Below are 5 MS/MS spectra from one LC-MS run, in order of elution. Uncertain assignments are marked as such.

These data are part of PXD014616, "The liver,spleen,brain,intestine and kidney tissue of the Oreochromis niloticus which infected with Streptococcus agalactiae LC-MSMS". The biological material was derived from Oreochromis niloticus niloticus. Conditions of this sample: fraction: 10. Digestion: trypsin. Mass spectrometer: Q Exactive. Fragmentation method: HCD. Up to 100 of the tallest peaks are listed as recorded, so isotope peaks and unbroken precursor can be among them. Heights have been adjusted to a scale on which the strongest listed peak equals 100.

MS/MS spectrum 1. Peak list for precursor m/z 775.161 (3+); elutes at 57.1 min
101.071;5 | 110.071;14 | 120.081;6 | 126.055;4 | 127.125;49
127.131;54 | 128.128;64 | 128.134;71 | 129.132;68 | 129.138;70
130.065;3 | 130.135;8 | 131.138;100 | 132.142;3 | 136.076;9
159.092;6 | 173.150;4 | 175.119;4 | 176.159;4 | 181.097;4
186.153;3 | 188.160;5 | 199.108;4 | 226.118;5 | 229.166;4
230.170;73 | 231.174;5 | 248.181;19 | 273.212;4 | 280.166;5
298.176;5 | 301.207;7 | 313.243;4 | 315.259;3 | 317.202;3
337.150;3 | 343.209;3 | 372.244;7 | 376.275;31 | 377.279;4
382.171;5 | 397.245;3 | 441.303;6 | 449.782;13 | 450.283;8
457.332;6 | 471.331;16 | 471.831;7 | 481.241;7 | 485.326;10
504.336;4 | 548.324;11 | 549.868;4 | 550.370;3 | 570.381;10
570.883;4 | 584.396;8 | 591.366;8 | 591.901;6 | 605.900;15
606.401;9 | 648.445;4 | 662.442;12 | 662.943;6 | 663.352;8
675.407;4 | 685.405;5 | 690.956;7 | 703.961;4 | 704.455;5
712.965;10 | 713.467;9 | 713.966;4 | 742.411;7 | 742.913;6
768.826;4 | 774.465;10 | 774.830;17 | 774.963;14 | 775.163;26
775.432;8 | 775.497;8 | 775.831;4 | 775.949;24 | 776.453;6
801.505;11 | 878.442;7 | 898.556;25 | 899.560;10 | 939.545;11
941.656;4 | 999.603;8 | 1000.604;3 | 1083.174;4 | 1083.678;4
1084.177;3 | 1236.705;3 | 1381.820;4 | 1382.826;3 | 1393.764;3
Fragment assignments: imm Q at 101.071, reporter ion at 127.125, reporter ion at 127.131, reporter ion at 128.128, reporter ion at 128.134, reporter ion at 129.132, reporter ion at 129.138, reporter ion at 130.135, reporter ion at 131.138, reporter ion iso1 at 132.142, cleaved tag at 230.170, cleaved tag iso1 at 231.174, a1 at 273.212, int PLS-18 at 280.166, int PLS at 298.176, b1 at 301.207, b2 at 372.244, y1 at 376.275, y1 iso1 at 377.279, y6(2+) at 449.782, y6(2+) iso1 at 450.283, a3 at 457.332, b5(2+) at 471.331, b5(2+) iso1 at 471.831, b3 at 485.326, y2 at 504.336, b7(2+) at 570.381, b7(2+) iso1 at 570.883, b4 at 584.396, y3 at 591.366, b8(2+) at 605.900, b8(2+) iso1 at 606.401, b9(2+) at 662.442, b9(2+) iso1 at 662.943, b10-18(2+) at 703.961, y4 at 704.455, b10(2+) at 712.965, b10(2+) iso1 at 713.467, b10(2+) iso2 at 713.966, precursor-18(3+) at 768.826, precursor(3+) at 774.830, precursor(3+) iso1 at 775.163, precursor(3+) iso2 at 775.497, precursor(3+) iso3 at 775.831, y5 at 801.505, y6 at 898.556, y6 iso1 at 899.560, b5 at 941.656, y7 at 999.603, y7 iso1 at 1000.604, y11 at 1381.820, y11 iso1 at 1382.826
Best hit: (+229.16)-AALVK(+229.16)PTAITPPLSQK(+229.16) at M+1
Confidence: 99%
Monoisotopic mass: 2321.4655 Da; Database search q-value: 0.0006; Protein's organism: Oreochromis niloticus

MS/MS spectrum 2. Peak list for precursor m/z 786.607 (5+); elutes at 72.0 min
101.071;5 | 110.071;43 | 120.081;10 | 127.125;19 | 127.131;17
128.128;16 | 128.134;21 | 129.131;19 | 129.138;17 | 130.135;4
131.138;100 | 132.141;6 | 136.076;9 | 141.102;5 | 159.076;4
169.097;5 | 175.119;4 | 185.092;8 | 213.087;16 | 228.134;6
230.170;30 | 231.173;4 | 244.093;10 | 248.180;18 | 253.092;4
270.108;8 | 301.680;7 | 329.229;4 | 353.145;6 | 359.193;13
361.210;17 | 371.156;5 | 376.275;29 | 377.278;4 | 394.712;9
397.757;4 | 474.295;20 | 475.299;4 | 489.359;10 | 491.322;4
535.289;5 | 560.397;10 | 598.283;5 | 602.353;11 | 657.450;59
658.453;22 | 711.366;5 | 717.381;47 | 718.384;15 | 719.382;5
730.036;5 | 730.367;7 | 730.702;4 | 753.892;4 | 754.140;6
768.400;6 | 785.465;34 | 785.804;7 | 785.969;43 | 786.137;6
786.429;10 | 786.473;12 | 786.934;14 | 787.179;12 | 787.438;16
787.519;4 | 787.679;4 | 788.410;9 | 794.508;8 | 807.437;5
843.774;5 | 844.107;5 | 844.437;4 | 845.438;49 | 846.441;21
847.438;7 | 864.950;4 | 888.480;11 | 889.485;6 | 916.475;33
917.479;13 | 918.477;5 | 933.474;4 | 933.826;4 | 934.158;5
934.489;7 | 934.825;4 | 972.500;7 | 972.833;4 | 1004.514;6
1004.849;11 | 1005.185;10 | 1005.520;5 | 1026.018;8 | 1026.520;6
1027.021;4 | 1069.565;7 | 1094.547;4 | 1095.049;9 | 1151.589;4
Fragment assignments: imm Q at 101.071, imm H at 110.071, imm F at 120.081, reporter ion at 127.125, reporter ion at 127.131, reporter ion at 128.128, reporter ion at 128.134, reporter ion at 129.131, reporter ion at 129.138, reporter ion at 130.135, reporter ion at 131.138, reporter ion iso1 at 132.141, int AP-28 at 141.102, int GT at 159.076, int AP at 169.097, int PD-28 at 185.092, int PD at 213.087, int LN at 228.134, cleaved tag at 230.170, cleaved tag iso1 at 231.173, int QD at 244.093, int HN(+0.98) at 253.092, int PDG at 270.108, y4(2+) at 329.229, b1 at 361.210, int PDGT at 371.156, y1 at 376.275, y1 iso1 at 377.278, y5(2+) at 397.757, b2 at 474.295, b2 iso1 at 475.299, y2 at 489.359, y7(2+) at 535.289, y3 at 560.397, int PDGTLN at 598.283, b3 at 602.353, y4 at 657.450, y4 iso1 at 658.453, b4 at 717.381, b4 iso1 at 718.384, b4 iso2 at 719.382, y17(3+) at 730.036, y17(3+) iso1 at 730.367, y17(3+) iso2 at 730.702, b5 at 788.410, y5 at 794.508, y12(2+) at 807.437, b6 at 845.438, b6 iso1 at 846.441, b6 iso2 at 847.438, y13(2+) at 864.950, a7 at 888.480, a7 iso1 at 889.485, b7 at 916.475, b7 iso1 at 917.479, b7 iso2 at 918.477, y14(2+) at 933.474, y23(3+) at 933.826, y23(3+) iso1 at 934.158, y23(3+) iso2 at 934.489, y23(3+) iso3 at 934.825, y25(3+) at 1004.514, y25(3+) iso1 at 1004.849, y25(3+) iso2 at 1005.185, y25(3+) iso3 at 1005.520, y16(2+) at 1026.018, y16(2+) iso1 at 1026.520, y16(2+) iso2 at 1027.021, y7 at 1069.565, y17(2+) at 1094.547, y17(2+) iso1 at 1095.049
Best hit: (+229.16)-MLQDAGAPDGTLNIIHGQHN(+0.98)AVNFIC(+57.02)DHPAIK(+229.16) at M+2
Confidence: 75%
Other contenders: (+229.16)-MLQDAGAPDGTLNIIHGQHNAVN(+0.98)FIC(+57.02)DHPAIK(+229.16) at M+2, probability 10%
Protein's organism: Oreochromis niloticus

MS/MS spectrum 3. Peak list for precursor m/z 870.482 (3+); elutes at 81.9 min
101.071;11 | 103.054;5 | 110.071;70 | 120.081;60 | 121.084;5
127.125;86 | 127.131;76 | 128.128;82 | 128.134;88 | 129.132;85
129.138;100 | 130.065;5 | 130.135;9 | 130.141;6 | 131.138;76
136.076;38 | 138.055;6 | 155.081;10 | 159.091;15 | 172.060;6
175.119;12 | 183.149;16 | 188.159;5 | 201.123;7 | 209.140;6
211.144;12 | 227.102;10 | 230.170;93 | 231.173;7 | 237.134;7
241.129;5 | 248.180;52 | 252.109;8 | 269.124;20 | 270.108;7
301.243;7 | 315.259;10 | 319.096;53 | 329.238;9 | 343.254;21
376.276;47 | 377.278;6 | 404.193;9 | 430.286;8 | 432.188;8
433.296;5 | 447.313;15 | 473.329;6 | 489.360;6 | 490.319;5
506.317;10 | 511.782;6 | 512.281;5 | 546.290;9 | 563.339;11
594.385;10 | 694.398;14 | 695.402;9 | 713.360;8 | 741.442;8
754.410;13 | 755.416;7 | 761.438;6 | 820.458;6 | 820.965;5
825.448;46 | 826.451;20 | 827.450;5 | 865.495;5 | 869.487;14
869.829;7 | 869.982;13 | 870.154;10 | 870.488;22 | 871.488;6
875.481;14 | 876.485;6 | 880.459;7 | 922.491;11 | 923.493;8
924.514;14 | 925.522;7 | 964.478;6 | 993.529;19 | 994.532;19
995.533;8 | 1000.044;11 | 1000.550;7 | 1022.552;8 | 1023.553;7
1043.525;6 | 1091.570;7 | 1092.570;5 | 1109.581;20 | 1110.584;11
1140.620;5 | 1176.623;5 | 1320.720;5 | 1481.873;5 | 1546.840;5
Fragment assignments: imm H at 110.071, imm F at 120.081, imm F iso1 at 121.084, reporter ion at 127.125, reporter ion at 127.131, reporter ion at 128.128, reporter ion at 128.134, reporter ion at 129.132, reporter ion at 129.138, reporter ion at 130.135, reporter ion at 130.141, reporter ion at 131.138, imm Y at 136.076, cleaved tag at 230.170, cleaved tag iso1 at 231.173, a1 at 315.259, b1 at 343.254, y1 at 376.276, y1 iso1 at 377.278, y2-17 at 430.286, y2 at 447.313, b2 at 506.317, b3 at 563.339, y3 at 594.385, y4 at 754.410, y4 iso1 at 755.416, b5 at 761.438, y5 at 825.448, y5 iso1 at 826.451, y5 iso2 at 827.450, b6 at 875.481, b6 iso1 at 876.485, y6 at 924.514, y6 iso1 at 925.522, b7 at 1022.552, b7 iso1 at 1023.553, b8-18 at 1091.570, b8-18 iso1 at 1092.570, b8 at 1109.581, b8 iso1 at 1110.584, b12 at 1546.840
Best hit: (+229.16)-LYGPTNFSPIINHVAC(+57.02)FAK(+229.16) at M+2
Confidence: 99%
Monoisotopic mass: 2606.4085 Da; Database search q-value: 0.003; Protein's organism: Oreochromis niloticus

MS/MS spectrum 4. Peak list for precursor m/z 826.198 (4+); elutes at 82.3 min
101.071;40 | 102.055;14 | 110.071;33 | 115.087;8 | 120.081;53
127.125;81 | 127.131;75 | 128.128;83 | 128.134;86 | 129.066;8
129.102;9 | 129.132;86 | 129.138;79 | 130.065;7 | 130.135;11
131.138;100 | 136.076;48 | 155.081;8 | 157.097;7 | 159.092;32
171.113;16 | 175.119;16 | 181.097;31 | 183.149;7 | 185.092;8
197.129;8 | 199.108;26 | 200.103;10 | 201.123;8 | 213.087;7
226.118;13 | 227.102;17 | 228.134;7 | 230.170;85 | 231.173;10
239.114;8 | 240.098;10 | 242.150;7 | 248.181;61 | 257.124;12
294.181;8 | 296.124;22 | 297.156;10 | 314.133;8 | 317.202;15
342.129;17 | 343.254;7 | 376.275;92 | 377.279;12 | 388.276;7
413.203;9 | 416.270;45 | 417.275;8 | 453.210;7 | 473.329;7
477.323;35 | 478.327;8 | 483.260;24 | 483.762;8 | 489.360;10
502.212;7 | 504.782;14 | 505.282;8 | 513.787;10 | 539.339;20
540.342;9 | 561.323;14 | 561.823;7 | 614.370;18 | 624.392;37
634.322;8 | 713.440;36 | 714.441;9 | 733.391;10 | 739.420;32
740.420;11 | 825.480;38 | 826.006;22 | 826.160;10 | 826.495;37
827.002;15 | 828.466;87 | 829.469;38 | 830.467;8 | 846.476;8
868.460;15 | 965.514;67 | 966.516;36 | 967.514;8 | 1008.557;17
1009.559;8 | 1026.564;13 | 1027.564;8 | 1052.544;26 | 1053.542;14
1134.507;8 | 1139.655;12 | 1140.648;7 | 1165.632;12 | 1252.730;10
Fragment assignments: imm Q at 101.071, imm E at 102.055, imm F at 120.081, reporter ion at 127.125, reporter ion at 127.131, reporter ion at 128.128, reporter ion at 128.134, int GV-28 at 129.102, reporter ion at 129.132, reporter ion at 129.138, reporter ion at 130.135, reporter ion at 131.138, int GV at 157.097, int PT-28 at 171.113, int PT-18 at 181.097, int SP at 185.092, int VP at 197.129, int PT at 199.108, int AQ at 200.103, int TV at 201.123, int DP at 213.087, int PE at 227.102, int VQ at 228.134, cleaved tag at 230.170, cleaved tag iso1 at 231.173, int QL at 242.150, int QQ at 257.124, int DPT-18 at 296.124, int DPT at 314.133, b1 at 317.202, int PED at 342.129, y1 at 376.275, y1 iso1 at 377.279, a2 at 388.276, int PTVD at 413.203, b2 at 416.270, b2 iso1 at 417.275, y2 at 477.323, y2 iso1 at 478.327, y6(2+) at 483.260, y6(2+) iso1 at 483.762, b4 at 614.370, y3 at 624.392, b5 at 713.440, b5 iso1 at 714.441, y4 at 739.420, y4 iso1 at 740.420, b6 at 828.466, b6 iso1 at 829.469, b6 iso2 at 830.467, y5 at 868.460, y6 at 965.514, y6 iso1 at 966.516, y6 iso2 at 967.514, b8-18 at 1008.557, b8-18 iso1 at 1009.559, b8 at 1026.564, b8 iso1 at 1027.564, y7 at 1052.544, y7 iso1 at 1053.542, b9 at 1139.655, y8 at 1165.632, b10 at 1252.730
Best hit: (+229.16)-SVPTVDPTLLSAQQQGGVQLSPEDFTK(+229.16) at M+1
Confidence: 95%
Monoisotopic mass: 3299.7655 Da; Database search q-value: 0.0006; Protein's organism: Oreochromis niloticus

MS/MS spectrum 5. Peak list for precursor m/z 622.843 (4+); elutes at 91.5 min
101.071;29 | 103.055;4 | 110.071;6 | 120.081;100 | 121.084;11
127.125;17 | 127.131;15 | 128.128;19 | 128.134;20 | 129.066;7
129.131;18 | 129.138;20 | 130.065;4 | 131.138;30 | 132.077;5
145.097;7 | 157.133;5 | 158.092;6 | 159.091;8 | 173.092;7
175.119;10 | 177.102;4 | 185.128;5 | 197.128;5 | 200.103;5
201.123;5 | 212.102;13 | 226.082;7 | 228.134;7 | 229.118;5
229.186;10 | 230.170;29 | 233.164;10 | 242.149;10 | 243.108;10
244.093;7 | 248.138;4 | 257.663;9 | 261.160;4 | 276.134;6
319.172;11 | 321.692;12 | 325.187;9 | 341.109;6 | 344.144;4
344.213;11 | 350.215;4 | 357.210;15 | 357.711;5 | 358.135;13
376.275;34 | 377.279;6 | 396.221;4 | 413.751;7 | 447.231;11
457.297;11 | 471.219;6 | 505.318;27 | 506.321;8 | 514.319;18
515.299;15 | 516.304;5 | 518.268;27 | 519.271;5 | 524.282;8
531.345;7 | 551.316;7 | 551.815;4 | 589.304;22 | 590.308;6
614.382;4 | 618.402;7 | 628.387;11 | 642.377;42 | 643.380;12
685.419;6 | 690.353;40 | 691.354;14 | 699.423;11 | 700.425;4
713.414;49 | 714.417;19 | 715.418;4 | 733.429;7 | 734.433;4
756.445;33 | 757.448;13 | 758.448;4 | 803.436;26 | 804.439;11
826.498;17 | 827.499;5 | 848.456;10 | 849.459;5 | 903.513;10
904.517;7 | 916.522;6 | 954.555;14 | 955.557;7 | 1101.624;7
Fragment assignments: imm Q at 101.071, imm F at 120.081, imm F iso1 at 121.084, reporter ion at 127.125, reporter ion at 127.131, reporter ion at 128.128, reporter ion at 128.134, reporter ion at 129.131, reporter ion at 129.138, reporter ion at 131.138, int TA-28 at 145.097, int AL-28 at 157.133, y1-17 at 158.092, int TA at 173.092, y1 at 175.119, int AL at 185.128, int QA at 200.103, int DI-28 at 201.123, int LN at 228.134, int DI at 229.118, cleaved tag at 230.170, int FL-28 at 233.164, int LQ at 242.149, int NQ at 243.108, int QD at 244.093, int QF-28 at 248.138, int FL at 261.160, int QF at 276.134, y3 at 319.172, b1 at 344.213, int LTAA at 357.210, int NQD at 358.135, y4 at 447.231, b2 at 457.297, int LNQD at 471.219, b3 at 514.319, y5 at 518.268, y5 iso1 at 519.271, y6 at 589.304, y6 iso1 at 590.308, a4 at 614.382, b4 at 642.377, b4 iso1 at 643.380, a5 at 685.419, y7 at 690.353, y7 iso1 at 691.354, b5 at 713.414, b5 iso1 at 714.417, b5 iso2 at 715.418, y8 at 803.436, y8 iso1 at 804.439, b6 at 826.498, b6 iso1 at 827.499, y9 at 916.522, b7 at 954.555, b7 iso1 at 955.557, b8 at 1101.624
Best hit: (+229.16)-NLGQALQFLNQDILTAAQGSR at M+1
Confidence: 95%
Monoisotopic mass: 2486.3444 Da; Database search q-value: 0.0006; Protein's organism: Oreochromis niloticus